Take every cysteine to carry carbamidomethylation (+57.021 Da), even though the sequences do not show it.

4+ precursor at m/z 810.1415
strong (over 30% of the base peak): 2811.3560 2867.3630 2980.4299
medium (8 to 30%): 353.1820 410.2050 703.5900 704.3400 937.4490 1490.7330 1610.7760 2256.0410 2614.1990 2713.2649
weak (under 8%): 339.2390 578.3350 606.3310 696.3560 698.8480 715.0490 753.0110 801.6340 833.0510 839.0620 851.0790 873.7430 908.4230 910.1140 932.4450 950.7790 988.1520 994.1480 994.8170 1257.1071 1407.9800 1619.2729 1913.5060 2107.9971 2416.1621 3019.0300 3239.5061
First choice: EQLGPVTQEFWDNLEKETEGLRQEM[Oxidation]SK
P(correct): 90%
Modified residues: oxidation on M25; Molecular formula: C139H217N37O50S; Precursor mass error: +2.3 ppm; Cleavages seen: 8 of 26; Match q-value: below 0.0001; Organism: Homo sapiens; Precursor neutral mass: 3236.537 Da; Order not fixed by the main ion series: E1-Q2, Q8-E9, F10-Q23, E24-K27
Annotated peaks: 2256.0410 y18, 1257.1071 y20++, 2614.1990 y21, 2713.2649 y22, 937.4490 y23+++, 2867.3630 y24, 2980.4299 y25, 1490.7330 y25++, 994.1480 y25+++, 910.1140 b23+++, 353.1820 b3-H2O, 410.2050 b4-H2O, 606.3310 b6-H2O, 1619.2729 parent++

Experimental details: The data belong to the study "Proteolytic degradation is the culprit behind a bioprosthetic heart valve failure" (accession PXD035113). The specimen is from Homo sapiens. Proteolysis: trypsin. Recorded on maXis.